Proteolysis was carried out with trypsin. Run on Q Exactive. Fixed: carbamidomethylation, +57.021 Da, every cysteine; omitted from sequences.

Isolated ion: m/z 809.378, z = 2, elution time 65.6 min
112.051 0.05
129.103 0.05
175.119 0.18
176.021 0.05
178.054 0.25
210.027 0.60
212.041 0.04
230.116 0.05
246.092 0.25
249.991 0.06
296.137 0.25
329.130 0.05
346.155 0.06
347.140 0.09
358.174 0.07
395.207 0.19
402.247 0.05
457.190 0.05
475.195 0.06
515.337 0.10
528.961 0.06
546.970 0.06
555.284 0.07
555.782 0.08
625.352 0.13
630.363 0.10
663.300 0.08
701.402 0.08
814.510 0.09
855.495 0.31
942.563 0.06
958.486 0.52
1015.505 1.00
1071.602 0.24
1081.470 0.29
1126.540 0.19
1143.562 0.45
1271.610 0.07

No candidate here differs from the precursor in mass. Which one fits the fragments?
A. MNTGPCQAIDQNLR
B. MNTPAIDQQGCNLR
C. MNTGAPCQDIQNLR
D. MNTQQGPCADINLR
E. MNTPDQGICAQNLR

Choice D, MNTQQGPCADINLR. Matches (b and y ions) = 5 for A, 5 for B, 7 for C, 12 for D and 5 for E.

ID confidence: high, 99%
Peaks accounted for:
ion	m/z
y9	1015.505
y8	958.486
y10	1143.562
b2	246.092
y10-NH3	1126.540
y1	175.119
y4	515.337
y5	630.363
b3	347.140
y6	701.402
internal TQQ	358.174
y11	1271.610
b4	475.195
internal TQ	230.116
b4-H2O	457.190
b3-H2O	329.130
y3	402.247